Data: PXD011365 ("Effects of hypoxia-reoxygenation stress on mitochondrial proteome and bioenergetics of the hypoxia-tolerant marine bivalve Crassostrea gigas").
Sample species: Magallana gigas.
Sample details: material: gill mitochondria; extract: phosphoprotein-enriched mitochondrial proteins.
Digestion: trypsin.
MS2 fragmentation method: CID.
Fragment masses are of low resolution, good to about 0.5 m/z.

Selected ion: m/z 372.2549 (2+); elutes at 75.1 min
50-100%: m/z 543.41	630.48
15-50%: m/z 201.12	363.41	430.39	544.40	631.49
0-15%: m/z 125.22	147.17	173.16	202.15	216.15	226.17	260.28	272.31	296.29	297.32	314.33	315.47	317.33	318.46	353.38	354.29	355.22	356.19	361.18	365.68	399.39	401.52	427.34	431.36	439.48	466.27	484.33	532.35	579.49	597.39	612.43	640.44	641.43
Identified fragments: y(5) = 543.41 | y(6) = 630.48 | precursor-18^2 = 363.41 | b(2) = 201.12 | y(5)+i = 544.40 | y(6)+i = 631.49 | y(4) = 430.39 | a(2) = 173.16 | y(3) = 317.33 | b(3)-18 = 296.29 | a(4) = 399.39 | b(4) = 427.34 | b(3) = 314.33 | y(4)+i = 431.36 | y(6)-18 = 612.43
Possible peptides:
1. ISLIGLK, 0.95
2. ISLLGLK, 0.05
Modified residues: none; Error: -0.0 ppm; Explained intensity: 87%; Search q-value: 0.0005; Precursor neutral mass: 742.495 Da